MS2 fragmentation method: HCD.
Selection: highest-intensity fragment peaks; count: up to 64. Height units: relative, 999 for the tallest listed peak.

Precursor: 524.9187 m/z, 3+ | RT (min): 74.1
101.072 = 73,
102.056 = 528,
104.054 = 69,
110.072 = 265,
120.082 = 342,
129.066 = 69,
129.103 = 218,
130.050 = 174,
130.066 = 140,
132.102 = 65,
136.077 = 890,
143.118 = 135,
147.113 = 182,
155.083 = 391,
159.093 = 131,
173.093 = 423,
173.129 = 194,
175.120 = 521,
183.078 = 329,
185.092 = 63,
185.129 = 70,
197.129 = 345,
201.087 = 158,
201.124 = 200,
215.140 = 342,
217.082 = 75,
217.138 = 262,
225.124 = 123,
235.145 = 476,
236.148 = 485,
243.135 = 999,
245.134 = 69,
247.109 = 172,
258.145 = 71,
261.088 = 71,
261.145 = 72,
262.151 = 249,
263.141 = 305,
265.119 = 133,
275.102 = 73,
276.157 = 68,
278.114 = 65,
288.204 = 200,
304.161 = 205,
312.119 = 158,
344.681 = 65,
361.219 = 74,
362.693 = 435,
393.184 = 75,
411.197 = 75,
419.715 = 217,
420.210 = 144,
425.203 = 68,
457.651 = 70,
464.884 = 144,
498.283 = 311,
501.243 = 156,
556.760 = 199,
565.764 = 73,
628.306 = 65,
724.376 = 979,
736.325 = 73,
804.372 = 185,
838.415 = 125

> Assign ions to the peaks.
243.135: int. EL, 724.376: y6, 136.077: Imm-Y, 102.056: a1, 175.120: y1, 362.693: y6^2, 173.093: a2, 215.140: int. EL-CO, 183.078: b2-H2O, 498.283: y4, 110.072: Imm-H, 262.151: y2, 419.715: y7^2, 556.760: y9-H2O^2, 201.087: b2, 312.119: b3-H2O, 501.243: y8^2, 838.415: y7, 225.124: int. EL-H2O, 411.197: y7-NH3^2, 361.219: y3, 565.764: y9^2, 425.203: b4-H2O, 278.114: int. YN

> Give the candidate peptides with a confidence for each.
EAELEYNPEHVSR [99%]